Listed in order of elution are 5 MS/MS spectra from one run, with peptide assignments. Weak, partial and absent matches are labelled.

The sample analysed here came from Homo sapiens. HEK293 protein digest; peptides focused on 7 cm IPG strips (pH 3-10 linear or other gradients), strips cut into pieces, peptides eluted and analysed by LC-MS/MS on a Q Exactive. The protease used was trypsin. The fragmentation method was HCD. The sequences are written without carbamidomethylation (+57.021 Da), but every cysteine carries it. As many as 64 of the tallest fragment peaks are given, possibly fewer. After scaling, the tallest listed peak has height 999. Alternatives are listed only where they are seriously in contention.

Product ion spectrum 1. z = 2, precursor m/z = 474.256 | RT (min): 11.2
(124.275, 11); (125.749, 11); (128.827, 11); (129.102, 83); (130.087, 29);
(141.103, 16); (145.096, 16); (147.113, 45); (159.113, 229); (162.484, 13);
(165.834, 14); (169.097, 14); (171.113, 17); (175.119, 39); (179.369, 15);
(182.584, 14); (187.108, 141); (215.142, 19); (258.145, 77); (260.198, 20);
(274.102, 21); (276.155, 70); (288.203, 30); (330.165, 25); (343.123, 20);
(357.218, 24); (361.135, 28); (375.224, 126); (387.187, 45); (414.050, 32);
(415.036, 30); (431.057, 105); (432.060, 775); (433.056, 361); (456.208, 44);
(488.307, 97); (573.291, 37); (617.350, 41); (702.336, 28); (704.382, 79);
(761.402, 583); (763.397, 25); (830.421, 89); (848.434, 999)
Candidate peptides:
1) VSGSELVQ(+0.98)K 99%
Molecular formula: C40H70N10O16 | Intensity explained: 63% | Species: Homo sapiens
Fragment annotation:
y1-18	129.10
y1-17	130.09
y1	147.11
a2	159.11
b2-18	169.10
b2	187.11
y2-18	258.15
GSE internal	274.10
y2	276.16
SEL internal	330.17
SGSE internal	361.14
y3	375.22
GSEL internal	387.19
y4	488.31
b6	573.29
y5	617.35
y6	704.38
y7	761.40
y8-18	830.42
y8	848.43

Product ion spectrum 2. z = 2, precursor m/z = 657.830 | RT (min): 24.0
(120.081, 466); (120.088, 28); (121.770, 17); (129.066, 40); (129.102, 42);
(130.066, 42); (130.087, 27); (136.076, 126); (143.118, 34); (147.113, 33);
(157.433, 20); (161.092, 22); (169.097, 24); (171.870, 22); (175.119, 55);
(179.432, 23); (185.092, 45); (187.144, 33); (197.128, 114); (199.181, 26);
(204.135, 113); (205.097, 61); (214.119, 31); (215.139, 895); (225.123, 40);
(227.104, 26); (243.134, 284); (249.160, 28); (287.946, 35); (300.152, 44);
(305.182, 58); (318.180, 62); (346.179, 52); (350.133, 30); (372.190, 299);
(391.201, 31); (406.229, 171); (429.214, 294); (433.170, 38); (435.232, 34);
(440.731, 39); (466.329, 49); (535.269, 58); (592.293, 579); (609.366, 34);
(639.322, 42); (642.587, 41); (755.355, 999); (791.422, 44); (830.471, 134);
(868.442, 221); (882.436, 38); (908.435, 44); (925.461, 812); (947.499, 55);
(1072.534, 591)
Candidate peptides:
1) EIFGLYGQ(+0.98)TTGK 99%
Molecular formula: C60H91N13O20 | Intensity explained: 82% | Species: Homo sapiens
Fragment annotation:
imm. F	120.08
y1-18	129.10
y1-17	130.09
imm. Y	136.08
y1	147.11
y2	204.14
FG internal	205.10
a2	215.14
b2-18	225.12
b2	243.13
y3	305.18
IFG internal	318.18
YGQ(+0.98) internal	350.13
b3-18	372.19
y4	406.23
b4-18	429.21
y5	535.27
y6	592.29
y7	755.36
y8	868.44
y9-17	908.44
y9	925.46
y10	1072.53

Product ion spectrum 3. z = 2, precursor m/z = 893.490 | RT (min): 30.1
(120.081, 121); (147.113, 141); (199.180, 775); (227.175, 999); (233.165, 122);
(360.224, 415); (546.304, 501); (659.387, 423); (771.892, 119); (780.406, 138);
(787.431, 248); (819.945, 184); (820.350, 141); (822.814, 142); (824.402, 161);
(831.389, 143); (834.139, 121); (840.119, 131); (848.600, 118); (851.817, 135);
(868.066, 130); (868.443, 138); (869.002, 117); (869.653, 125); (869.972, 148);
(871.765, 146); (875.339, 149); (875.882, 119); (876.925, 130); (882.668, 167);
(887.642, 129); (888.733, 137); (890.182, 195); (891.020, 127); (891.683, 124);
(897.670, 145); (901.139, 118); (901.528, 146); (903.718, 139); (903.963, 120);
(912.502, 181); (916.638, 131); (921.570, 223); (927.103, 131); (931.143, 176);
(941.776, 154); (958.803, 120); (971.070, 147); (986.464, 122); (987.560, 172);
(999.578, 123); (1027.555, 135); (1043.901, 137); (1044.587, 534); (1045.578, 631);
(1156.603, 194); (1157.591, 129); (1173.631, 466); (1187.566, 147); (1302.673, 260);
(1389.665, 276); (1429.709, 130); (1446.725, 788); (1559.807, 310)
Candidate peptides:
1) ILLGSEQ(+0.98)GSLQLWNVK 65%
2) ILLGSEQGSLQ(+0.98)LWNVK 35%
Species: Homo sapiens
Fragment annotation (best match):
y1	147.11
a2	199.18
b2	227.18
y3	360.22
y4	546.30
y5	659.39
y14-17^2	771.89
y14^2	780.41
b9-18	868.44
y8	987.56
y9-17	1027.56
y9	1044.59
y10-17	1156.60
y10	1173.63
y11	1302.67
y13-17	1429.71
y13	1446.73
y14	1559.81

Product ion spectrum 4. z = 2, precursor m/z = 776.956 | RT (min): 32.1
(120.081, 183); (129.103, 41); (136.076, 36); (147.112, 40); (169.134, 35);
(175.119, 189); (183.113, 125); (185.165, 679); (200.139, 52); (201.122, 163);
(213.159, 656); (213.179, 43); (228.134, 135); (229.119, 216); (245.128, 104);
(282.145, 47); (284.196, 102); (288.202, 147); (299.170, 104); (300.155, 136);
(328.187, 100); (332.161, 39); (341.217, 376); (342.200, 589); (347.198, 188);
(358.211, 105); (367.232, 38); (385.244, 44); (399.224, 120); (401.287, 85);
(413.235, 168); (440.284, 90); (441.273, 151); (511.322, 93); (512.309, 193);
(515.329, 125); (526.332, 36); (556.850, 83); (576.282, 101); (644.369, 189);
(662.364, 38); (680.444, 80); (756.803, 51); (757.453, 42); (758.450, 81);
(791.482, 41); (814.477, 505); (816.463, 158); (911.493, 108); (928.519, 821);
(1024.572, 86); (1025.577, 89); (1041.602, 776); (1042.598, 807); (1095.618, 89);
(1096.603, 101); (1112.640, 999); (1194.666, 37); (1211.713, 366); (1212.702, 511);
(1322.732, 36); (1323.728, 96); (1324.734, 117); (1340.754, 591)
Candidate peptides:
1) IVQ(+0.98)VALNGLENILR 99%
Molecular formula: C69H121N19O21 | Intensity explained: 79%
Fragment annotation:
y1	175.12
a2	185.17
LN-28 internal	200.14
VQ(+0.98)-28 internal	201.12
b2	213.16
LN internal	228.13
VQ(+0.98) internal	229.12
VAL internal	284.20
y2	288.20
ALN internal	299.17
Q(+0.98)VA internal	300.16
VQ(+0.98)V internal	328.19
NIL internal	341.22
b3	342.20
y7-17^2	399.22
y3	401.29
b4	441.27
b5	512.31
y4	515.33
y5	644.37
y12-17^2	662.36
y6	757.45
y7	814.48
y8-17	911.49
y8	928.52
y9-17	1024.57
y9-17+i	1025.58
y9	1041.60
y9+i	1042.60
y10-17	1095.62
y10	1112.64
y11	1211.71
y12-18	1322.73
y12-17	1323.73
y12-17+i	1324.73
y12	1340.75

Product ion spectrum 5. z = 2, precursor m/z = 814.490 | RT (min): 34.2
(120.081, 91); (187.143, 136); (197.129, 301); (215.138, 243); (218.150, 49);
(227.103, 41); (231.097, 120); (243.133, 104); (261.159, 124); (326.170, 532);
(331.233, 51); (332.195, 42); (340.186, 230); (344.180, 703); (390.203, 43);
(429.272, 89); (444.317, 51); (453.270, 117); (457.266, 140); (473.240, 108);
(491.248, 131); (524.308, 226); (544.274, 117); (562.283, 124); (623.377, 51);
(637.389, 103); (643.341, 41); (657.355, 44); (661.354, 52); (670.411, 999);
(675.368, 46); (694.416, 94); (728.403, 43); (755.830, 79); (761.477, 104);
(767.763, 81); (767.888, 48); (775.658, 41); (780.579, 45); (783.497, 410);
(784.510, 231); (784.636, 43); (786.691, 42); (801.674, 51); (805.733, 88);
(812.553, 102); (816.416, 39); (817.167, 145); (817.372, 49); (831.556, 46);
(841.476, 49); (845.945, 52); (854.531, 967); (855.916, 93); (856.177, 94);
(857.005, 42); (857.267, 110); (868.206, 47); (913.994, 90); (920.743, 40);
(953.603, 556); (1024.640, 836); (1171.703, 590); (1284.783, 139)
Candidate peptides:
1) ITELFAVALPQ(+0.98)LLAK 99%
Molecular formula: C78H130N16O21 | Intensity explained: 76% | Species: Homo sapiens
Fragment annotation:
imm. F	120.08
a2	187.14
b2-18	197.13
b2	215.14
y2	218.15
PQ(+0.98) internal	227.10
TE internal	231.10
EL internal	243.13
LF internal	261.16
b3-18	326.17
y3	331.23
LFA internal	332.20
LPQ(+0.98) internal	340.19
b3	344.18
ELF internal	390.20
a4	429.27
y4	444.32
LPQ(+0.98)L internal	453.27
b4	457.27
TELF internal	491.25
PQ(+0.98)LLA internal	524.31
b6-18	657.36
y6	670.41
b6	675.37
y7	783.50
y8	854.53
y9	953.60
y10	1024.64
y11	1171.70
y12	1284.78